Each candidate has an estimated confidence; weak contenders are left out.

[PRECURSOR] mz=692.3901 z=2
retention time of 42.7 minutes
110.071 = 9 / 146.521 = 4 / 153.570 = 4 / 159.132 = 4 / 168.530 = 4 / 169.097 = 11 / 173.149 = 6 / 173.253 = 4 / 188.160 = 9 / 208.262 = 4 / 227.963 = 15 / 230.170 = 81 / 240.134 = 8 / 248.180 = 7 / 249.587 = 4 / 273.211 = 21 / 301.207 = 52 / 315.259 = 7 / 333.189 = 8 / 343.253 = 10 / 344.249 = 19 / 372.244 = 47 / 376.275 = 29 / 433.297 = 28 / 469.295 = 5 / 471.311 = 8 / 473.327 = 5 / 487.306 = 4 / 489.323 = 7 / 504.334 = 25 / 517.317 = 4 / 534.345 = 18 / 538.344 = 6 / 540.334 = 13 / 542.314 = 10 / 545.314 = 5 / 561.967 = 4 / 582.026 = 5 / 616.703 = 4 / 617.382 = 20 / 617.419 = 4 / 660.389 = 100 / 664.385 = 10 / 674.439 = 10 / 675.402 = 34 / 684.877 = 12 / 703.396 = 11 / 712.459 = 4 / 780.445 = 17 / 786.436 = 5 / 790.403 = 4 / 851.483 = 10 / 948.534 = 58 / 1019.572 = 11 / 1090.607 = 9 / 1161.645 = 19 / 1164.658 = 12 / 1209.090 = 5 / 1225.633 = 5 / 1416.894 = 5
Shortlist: {"(tmt)-AAPAYM(ox)TGK(tmt)": "almost certain, 99%"}
PTMs: a TMT 6/10/11-plex tag on the N-terminus, oxidation on M6 and a TMT 6/10/11-plex tag on K9; Precursor error: +1.6 ppm; Matched intensity: 67%; Source protein: Hydroxysteroid dehydrogenase-like protein 2 (Hsdl2, Q9VB10); Residues: 380-388; Species: Drosophila melanogaster; Observed mass: 1382.766 Da; Order not shown by the fragments: none
Annotated peaks:
- 376.28: y1
- 433.30: y2
- 534.35: y3
- 301.21: b1
- 372.24: b2
- 469.30: b3
- 540.33: b4
- 703.40: b5
- 517.32: y3-NH3
- 617.38: y4-CH4SO
- 780.45: y5-CH4SO
- 851.48: y6-CH4SO
- 948.53: y7-CH4SO
- 1019.57: y8-CH4SO
- 786.44: b6-CH4SO
- 273.21: a1
- 344.25: a2
- 675.40: a5
- 660.39: parent-CH4SO++
- 240.13: int APA
- 230.17: tag ion

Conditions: The sample originates from Drosophila melanogaster. Sample conditions: material: embryos; time: 18-24 h after egg laying; extract: anti-HA immunoprecipitation; mixed conditions: BRWD3-HA IP and Oregon-R control IP, 3 replicates each. The digest was prepared with trypsin. Acquisition details: instrument Orbitrap Fusion, fragmentation HCD.